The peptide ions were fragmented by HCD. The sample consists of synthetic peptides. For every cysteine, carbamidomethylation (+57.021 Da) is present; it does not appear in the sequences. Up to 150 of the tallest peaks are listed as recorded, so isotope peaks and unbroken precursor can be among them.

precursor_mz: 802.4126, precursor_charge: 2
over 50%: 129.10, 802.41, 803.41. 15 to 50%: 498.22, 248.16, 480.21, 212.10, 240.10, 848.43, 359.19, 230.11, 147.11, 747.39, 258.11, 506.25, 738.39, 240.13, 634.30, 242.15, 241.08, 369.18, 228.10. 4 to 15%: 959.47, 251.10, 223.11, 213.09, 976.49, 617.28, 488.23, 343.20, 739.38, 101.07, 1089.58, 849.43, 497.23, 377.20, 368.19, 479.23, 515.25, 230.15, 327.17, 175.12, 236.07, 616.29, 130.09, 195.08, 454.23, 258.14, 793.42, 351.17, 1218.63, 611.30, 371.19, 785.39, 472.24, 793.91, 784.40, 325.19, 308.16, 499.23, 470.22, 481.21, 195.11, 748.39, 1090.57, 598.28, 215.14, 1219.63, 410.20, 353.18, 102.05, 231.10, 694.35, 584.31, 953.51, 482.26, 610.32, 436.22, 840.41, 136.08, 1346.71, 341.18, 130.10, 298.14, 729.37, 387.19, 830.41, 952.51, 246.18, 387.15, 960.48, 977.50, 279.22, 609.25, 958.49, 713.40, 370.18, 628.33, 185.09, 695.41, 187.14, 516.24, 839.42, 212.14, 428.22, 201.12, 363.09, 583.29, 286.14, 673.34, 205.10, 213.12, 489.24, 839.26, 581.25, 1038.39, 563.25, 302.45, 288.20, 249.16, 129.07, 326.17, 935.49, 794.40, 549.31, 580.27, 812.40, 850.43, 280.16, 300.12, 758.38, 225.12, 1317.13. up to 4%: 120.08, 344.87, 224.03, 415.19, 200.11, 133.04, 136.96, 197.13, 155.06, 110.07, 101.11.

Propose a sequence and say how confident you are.
QEKEIQTLQEETK
Confidence: 99%

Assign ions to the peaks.
m/z 101.07: a1
m/z 101.11: K immonium
m/z 102.05: E immonium
m/z 129.10: y1-H2O
m/z 130.09: y1-NH3
m/z 130.10: y1-H2O isotope
m/z 147.11: y1
m/z 187.14: internal TL-CO
m/z 197.13: internal TL-H2O
m/z 213.09: internal ET-H2O
m/z 215.14: internal TL
m/z 230.11: a2
m/z 230.15: y2-H2O
m/z 231.10: internal ET
m/z 240.10: b2-H2O
m/z 240.13: internal EK-H2O
m/z 241.08: b2-NH3
m/z 242.15: internal IQ
m/z 248.16: y2
m/z 249.16: y2 isotope
m/z 258.11: b2
m/z 258.14: internal EK
m/z 325.19: internal IQT-H2O
m/z 343.20: internal IQT
m/z 359.19: y3-H2O
m/z 368.19: b3-H2O
m/z 369.18: b3-NH3
m/z 370.18: b6-NH3 2+
m/z 371.19: internal EIQ
m/z 377.20: y3
m/z 472.24: internal EIQT
m/z 488.23: y4-H2O
m/z 489.24: y4-H2O isotope
m/z 497.23: b4-H2O
m/z 498.22: b4-NH3
m/z 499.23: b4-NH3 isotope
m/z 506.25: y4
m/z 515.25: b4
m/z 610.32: b5-H2O
m/z 611.30: b5-NH3
m/z 616.29: y5-H2O
m/z 617.28: y5-NH3
m/z 628.33: b5
m/z 634.30: y5
m/z 729.37: b12 2+
m/z 738.39: y12 2+
m/z 747.39: y6
m/z 748.39: y6 isotope
m/z 793.42: precursor-H2O 2+
m/z 802.41: precursor 2+
m/z 830.41: y7-H2O
m/z 839.42: b7-H2O
m/z 840.41: b7-NH3
m/z 848.43: y7
m/z 849.43: y7 isotope
m/z 952.51: b8-H2O
m/z 953.51: b8-NH3
m/z 958.49: y8-H2O
m/z 959.47: y8-NH3
m/z 976.49: y8
m/z 977.50: y8 isotope
m/z 1089.58: y9
m/z 1090.57: y9 isotope
m/z 1218.63: y10
m/z 1219.63: y10 isotope
m/z 1346.71: y11

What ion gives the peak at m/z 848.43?
m/z 848.43 = y7; the last 7 residues (TLQEETK), charge 1+.